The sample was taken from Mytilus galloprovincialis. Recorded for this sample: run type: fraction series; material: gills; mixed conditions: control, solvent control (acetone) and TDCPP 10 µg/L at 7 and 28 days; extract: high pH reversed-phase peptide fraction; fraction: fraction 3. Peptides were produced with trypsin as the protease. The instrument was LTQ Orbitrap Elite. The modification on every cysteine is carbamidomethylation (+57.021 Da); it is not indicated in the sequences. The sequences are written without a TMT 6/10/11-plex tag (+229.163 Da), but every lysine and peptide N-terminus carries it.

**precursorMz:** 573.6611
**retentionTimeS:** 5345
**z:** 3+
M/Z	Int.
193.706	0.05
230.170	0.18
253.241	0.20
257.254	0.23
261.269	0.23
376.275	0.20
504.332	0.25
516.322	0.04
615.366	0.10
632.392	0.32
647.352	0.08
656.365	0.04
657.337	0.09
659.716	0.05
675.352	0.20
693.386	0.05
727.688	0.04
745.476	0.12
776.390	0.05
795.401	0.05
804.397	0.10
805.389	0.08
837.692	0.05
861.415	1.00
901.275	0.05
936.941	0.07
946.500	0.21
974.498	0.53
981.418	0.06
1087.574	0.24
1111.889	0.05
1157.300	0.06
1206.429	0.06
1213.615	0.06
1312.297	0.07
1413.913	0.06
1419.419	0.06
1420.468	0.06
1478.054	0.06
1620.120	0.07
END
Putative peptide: TEGGTEGIIQQK - firm
PTMs: only the fixed ones; Theoretical neutral mass: 1717.9616 Da; Error: -0.1 ppm; Cleavages seen: 7 of 11; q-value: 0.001; Observed mass: 1717.961 Da; Stretches of unproven order: T1-T5
Peak assignments:
tag ion 230.170
y1 376.275
y2 504.332
y3-NH3 615.366
y3 632.392
a5 647.352
b5-H2O 657.337
b5 675.352
y4 745.476
b6 804.397
b7 861.415
a8 946.500
b8 974.498
b9 1087.574